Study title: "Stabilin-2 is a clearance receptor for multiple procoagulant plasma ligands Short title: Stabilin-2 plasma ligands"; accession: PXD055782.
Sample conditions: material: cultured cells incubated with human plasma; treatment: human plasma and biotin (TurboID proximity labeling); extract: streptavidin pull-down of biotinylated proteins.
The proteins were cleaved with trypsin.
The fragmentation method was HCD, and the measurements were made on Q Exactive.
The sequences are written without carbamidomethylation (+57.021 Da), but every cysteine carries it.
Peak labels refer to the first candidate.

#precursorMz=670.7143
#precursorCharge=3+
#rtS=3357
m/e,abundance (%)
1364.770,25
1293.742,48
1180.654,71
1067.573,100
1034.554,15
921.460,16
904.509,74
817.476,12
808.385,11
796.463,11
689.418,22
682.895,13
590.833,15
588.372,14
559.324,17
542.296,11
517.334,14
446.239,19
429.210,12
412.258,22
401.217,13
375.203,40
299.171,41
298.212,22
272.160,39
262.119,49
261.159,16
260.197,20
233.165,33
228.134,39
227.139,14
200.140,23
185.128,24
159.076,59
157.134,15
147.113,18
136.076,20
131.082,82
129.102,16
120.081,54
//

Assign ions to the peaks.
y1 +K = 147.113; y2 +L = 260.197; y4 +KE = 517.334; y5 +A = 588.372; y6 +T = 689.418; y7 +Q = 817.476; y8 +S = 904.509; y9 +Y = 1067.573; y10 +L = 1180.654; y10++ = 590.833; y11 +L = 1293.742; y12 +A = 1364.770; y12++ = 682.895; y14++ +NL = 796.463; b2 +SA = 159.076; b3 +L = 272.160; y1-H2O = 129.102; b4-H2O = 401.217; a2 = 131.082; int(AL-CO) = 157.134; int(AL) = 185.128; int(AK) = 200.140; int(NL) = 228.134; int(LF-CO) = 233.165; int(LF) = 261.159; int(FN) = 262.119; int(LAL) = 298.212; int(NLA) = 299.171; int(LFN) = 375.203; int(NLAL) = 412.258; int(ALFN) = 446.239; imm F = 120.081; imm Y = 136.076

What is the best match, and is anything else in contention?
SALFNLALLYSQTAKELK
Posterior probability: 99%

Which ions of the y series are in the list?
y1, y2, y4, y5, y6, y7, y8, y9, y10, y11, y12 and y14.

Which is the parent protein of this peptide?
Protein O-mannosyl-transferase TMTC3 (TMTC3, Q6ZXV5), residues 704 to 721.

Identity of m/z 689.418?
m/z 689.418 is identified as y6, representing the last 6 residues (TAKELK), charge 1+.